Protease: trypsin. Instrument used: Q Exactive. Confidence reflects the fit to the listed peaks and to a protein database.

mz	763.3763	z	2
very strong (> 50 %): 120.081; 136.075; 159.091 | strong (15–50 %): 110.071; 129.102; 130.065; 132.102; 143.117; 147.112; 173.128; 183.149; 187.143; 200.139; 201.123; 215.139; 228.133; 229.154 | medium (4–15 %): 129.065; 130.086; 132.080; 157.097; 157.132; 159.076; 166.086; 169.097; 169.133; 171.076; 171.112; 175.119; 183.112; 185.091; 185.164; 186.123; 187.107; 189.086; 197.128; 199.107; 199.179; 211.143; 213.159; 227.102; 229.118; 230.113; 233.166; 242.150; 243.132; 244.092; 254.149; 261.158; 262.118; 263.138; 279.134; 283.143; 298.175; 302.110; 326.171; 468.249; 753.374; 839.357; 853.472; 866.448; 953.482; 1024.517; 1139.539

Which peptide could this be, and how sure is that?
VTWDASIGEVTGYK
Est. probability: 90%
Lower-ranked matches: none

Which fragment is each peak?
129.102: y1-H2O, 130.086: y1-NH3, 136.075: imm(Y), 147.112: y1, 159.091: imm(W), 173.128: a2, 183.112: b2-H2O, 201.123: b2, 468.249: y4, 753.374: y7, 866.448: y8, 953.482: y9, 1024.517: y10, 1139.539: y11

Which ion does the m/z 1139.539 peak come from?
That peak, m/z 1139.539, is y11: the last 11 residues (DASIGEVTGYK), charge 1+.